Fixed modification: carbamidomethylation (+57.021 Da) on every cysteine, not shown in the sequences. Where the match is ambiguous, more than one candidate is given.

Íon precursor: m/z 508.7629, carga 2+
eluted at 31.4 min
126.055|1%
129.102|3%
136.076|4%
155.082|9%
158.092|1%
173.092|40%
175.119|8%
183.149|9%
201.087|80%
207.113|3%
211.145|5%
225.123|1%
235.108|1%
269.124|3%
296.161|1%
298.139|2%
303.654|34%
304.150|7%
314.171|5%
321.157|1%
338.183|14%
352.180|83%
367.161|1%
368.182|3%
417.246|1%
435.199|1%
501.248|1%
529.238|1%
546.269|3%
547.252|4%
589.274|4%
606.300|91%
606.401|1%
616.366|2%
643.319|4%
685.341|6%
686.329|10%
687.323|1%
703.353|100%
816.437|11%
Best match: AELPPGNYR
Match confidence: 99%
Other candidates: none in contention
Molecular formula: C45H69N13O14
Matched intensity: 92%
Bonds covered: 5 of 8
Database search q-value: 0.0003
Species: Homo sapiens
Observed mass: 1015.511 Da
Peptide ends: one end was not made by the enzyme
Order not shown by the fragments: A1-E2, P5-N7
Matched peaks:
126.055|1% (none)
129.102|3% (none)
136.076|4% (imm Y)
155.082|9% (internal PG)
158.092|1% (y1-NH3)
173.092|40% (a2)
175.119|8% (y1)
183.149|9% (internal LP-CO)
201.087|80% (b2)
207.113|3% (none)
211.145|5% (internal LP)
225.123|1% (none)
235.108|1% (none)
269.124|3% (internal PGN)
296.161|1% (b3-H2O)
298.139|2% (none)
303.654|34% (y5++)
304.150|7% (none)
314.171|5% (b3)
321.157|1% (y2-NH3)
338.183|14% (y2)
352.180|83% (y6++)
367.161|1% (none)
368.182|3% (none)
417.246|1% (none)
435.199|1% (y3-NH3)
501.248|1% (none)
529.238|1% (internal PPGNY)
546.269|3% (none)
547.252|4% (none)
589.274|4% (y5-NH3)
606.300|91% (y5)
606.401|1% (none)
616.366|2% (none)
643.319|4% (none)
685.341|6% (none)
686.329|10% (y6-NH3)
687.323|1% (none)
703.353|100% (y6)
816.437|11% (y7)

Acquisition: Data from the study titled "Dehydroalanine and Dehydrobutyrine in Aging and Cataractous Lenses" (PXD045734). The specimen is from Homo sapiens. Experimental condition: material: lens fiber cells; extract: urea-insoluble fraction; lens region: inner nucleus. Proteolysis: trypsin. Instrument: Q Exactive, HCD.